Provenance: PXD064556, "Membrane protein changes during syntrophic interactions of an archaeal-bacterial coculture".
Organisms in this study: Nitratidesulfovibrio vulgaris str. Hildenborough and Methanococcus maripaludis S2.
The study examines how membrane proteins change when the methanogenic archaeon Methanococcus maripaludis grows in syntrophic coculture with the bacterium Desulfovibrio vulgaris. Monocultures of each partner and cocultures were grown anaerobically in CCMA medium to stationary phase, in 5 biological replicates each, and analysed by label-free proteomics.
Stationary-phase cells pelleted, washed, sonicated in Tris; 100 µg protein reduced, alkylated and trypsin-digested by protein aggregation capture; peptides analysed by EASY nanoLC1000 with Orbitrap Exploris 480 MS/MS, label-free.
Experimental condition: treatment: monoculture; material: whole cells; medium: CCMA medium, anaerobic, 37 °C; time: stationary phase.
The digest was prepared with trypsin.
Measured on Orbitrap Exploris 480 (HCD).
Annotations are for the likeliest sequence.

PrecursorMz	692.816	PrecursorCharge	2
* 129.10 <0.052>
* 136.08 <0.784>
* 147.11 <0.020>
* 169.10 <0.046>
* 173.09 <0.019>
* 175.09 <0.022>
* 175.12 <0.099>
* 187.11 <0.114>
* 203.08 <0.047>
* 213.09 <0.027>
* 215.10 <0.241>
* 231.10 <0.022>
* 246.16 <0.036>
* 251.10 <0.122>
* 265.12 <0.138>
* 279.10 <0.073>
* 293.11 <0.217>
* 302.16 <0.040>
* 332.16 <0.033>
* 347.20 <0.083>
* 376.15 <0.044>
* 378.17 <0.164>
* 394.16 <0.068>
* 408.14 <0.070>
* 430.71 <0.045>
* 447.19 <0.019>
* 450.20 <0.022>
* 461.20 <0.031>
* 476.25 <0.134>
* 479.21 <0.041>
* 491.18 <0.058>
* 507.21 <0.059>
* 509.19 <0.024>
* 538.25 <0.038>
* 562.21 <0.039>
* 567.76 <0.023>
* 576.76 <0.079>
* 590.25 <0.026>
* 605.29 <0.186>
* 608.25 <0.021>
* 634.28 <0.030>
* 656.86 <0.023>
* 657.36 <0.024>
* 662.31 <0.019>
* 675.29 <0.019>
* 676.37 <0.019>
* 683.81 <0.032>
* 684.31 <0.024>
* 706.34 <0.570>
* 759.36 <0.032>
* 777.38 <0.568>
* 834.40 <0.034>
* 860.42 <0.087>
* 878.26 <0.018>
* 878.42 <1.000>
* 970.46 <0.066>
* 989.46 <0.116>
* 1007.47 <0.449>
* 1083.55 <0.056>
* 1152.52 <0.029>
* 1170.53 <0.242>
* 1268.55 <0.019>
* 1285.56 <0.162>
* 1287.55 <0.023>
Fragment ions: 175.12 y(1), 246.16 y(2), 347.20 y(3), 476.25 y(4), 605.29 y(5), 706.34 y(6), 777.38 y(7), 878.42 y(8), 1007.47 y(9), 1170.53 y(10), 1285.56 y(11), 215.10 b(2), 378.17 b(3), 507.21 b(4), 608.25 b(5), 759.36 y(7)-H2O, 860.42 y(8)-H2O, 430.71 y(8)-H2O++, 989.46 y(9)-H2O, 1152.52 y(10)-H2O, 576.76 y(10)-H2O++, 634.28 y(11)-H2O++, 590.25 b(5)-H2O, 187.11 a(2), 479.21 a(4), 683.81 parent-H2O++, 684.31 parent-NH3++, 173.09 TA internal, 213.09 ET-H2O internal, 231.10 ET internal, 251.10 DY-CO internal, 265.12 YE-CO internal, 279.10 DY internal, 293.11 YE internal, 376.15 YET-H2O internal, 394.16 YET internal, 408.14 DYE internal, 509.19 DYET internal, 136.08 imm Y
Likeliest peptide: VDYETATEETAR (0.99)
Mods: none
Elemental formula: C57H89N15O25
Theoretical neutral mass: 1383.6154 Da
Bonds covered: 11 of 11
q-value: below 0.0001
Protein match: Tungsten-containing formylmethanofuran dehydrogenase 2 subunit B (fwdB, Q6LWL8)
Residues: 67-78
Species: Methanococcus maripaludis